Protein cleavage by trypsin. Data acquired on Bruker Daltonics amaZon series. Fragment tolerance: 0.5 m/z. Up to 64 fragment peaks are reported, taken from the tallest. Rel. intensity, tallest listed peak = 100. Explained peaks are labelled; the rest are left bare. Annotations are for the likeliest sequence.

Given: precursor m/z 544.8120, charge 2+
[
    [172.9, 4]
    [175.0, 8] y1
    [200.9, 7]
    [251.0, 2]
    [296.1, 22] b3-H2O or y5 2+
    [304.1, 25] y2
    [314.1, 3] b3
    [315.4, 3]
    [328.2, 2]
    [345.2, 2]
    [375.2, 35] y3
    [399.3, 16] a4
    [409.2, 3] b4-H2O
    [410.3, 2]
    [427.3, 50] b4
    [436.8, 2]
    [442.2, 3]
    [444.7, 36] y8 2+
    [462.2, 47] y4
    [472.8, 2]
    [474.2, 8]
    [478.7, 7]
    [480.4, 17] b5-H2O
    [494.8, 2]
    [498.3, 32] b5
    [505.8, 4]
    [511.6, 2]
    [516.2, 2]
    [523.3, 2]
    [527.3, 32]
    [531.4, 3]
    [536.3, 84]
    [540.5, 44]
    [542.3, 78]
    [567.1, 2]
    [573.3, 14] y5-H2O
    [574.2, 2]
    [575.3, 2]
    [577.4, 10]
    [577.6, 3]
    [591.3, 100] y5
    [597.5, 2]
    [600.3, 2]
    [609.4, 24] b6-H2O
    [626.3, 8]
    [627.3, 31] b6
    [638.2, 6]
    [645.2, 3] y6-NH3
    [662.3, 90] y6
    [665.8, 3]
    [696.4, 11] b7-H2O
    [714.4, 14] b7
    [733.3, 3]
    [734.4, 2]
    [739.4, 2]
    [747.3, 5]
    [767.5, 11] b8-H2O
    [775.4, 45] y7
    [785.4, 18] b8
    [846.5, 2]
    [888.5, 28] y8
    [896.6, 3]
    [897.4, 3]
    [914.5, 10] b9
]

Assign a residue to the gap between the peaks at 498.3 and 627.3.
With a residue mass of 129.0, glutamate (E) matches the gap of 129.0.

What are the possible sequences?
VTILAESAER (99%)

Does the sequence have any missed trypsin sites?
There are none.

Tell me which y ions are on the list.
y1, y2, y3, y4, y5, y6, y7 and y8.

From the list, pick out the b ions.
b3, b4, b5, b6, b7, b8 and b9.

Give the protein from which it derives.
ATP synthase epsilon chain (atpC, S7TPA8), residues 77 to 86.